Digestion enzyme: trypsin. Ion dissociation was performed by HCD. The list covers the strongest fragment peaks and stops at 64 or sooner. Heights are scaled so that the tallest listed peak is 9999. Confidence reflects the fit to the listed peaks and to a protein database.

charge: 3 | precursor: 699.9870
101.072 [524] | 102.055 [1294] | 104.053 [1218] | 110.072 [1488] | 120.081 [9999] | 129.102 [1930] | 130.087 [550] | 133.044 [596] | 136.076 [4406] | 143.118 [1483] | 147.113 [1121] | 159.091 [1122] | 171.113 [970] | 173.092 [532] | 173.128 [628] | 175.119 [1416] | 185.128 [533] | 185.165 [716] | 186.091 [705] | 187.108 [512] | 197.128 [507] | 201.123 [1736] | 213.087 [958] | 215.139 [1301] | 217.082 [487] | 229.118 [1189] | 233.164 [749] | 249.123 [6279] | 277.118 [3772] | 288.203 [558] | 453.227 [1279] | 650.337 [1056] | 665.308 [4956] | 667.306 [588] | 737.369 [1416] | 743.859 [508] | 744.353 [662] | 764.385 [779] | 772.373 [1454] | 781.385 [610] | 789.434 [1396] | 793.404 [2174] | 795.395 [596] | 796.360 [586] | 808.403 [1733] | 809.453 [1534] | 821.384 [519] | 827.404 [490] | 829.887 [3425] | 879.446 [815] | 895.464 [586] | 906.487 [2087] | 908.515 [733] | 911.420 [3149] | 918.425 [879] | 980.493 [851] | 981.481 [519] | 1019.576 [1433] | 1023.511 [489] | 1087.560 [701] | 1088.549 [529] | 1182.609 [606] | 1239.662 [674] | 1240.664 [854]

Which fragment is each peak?
175.119 y1 +R, 453.227 y3 +FM, 665.308 y5 +PD, 793.404 y6 +K, 906.487 y7 +L, 1019.576 y8 +L, 1239.662 y10 +GY, 743.859 y12^2 +SC[+57.0215], 772.373 y13^2 +G, 829.887 y14^2 +N[+0.9840], 911.420 y15^2 +Y, 277.118 b2 +FE, 249.123 a2, 213.087 PD internal, 102.055 imm E, 104.053 imm M, 120.081 imm F, 133.044 imm C(cam), 136.076 imm Y, 1240.664 y10 13C

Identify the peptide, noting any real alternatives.
FEYN[+0.9840]GSC[+57.0215]GYLLKPDFMR
Confidence in the match: very strong

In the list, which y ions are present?
y1, y3, y5, y6, y7, y8, y10, y12, y13, y14 and y15.

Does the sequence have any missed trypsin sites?
No.